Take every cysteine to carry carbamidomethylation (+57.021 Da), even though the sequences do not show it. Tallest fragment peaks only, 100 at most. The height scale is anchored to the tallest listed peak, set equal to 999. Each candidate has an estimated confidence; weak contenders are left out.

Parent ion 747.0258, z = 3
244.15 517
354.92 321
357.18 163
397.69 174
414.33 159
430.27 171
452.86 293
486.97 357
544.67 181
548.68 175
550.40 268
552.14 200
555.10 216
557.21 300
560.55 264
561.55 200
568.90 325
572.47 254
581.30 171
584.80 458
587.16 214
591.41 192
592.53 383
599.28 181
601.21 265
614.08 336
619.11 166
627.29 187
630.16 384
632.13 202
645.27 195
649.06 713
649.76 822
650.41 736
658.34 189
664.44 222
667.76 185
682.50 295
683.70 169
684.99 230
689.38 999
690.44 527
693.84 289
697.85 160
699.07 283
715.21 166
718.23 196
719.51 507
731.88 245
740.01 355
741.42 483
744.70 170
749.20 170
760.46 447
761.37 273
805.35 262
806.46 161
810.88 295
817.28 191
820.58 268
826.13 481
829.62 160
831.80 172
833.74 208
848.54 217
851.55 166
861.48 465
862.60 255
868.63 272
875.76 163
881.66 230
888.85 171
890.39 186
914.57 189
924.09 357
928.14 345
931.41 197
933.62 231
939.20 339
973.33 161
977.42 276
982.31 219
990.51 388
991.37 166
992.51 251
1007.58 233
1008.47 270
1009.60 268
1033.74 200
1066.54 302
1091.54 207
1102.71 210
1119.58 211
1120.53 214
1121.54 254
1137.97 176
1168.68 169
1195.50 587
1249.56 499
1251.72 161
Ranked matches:
#1 SKEELMSSDLEETAGSTSIPK (secure, 99%)
Modified residues: none; Formula: C92H155N23O39S; Error: -0.8 ppm; Intensity explained: 20%; Cleavages seen: 8 of 20; Protein: Nucleolar protein 56 (NOP56, O00567); Location: 513-533; Taxon: Homo sapiens; Neutral mass: 2238.056 Da; Peptide ends: one end was not made by the enzyme; Residues the ladder does not order: S1-S7, S8-L10, G15-S18, P20-K21
Ions assigned: 244.15 y2+ | 357.18 y3+ | 689.38 y7+ | 690.44 y7+ isotope | 741.42 precursor-H2O+++ | 760.46 y8+ | 805.35 b7+ | 806.46 b7+ isotope | 861.48 y9+ | 862.60 y9+ isotope | 990.51 y10+ | 991.37 y10+ isotope | 1119.58 y11+ | 1120.53 b10+ | 1249.56 b11+

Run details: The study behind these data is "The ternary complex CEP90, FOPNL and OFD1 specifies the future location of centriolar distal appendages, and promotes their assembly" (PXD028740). Sampled organism(s): Homo sapiens. Proteolytic enzyme: trypsin. Spectra were acquired by CID fragmentation; the instrument was Orbitrap Fusion. The fragment scans are low resolution (about ±0.5 m/z).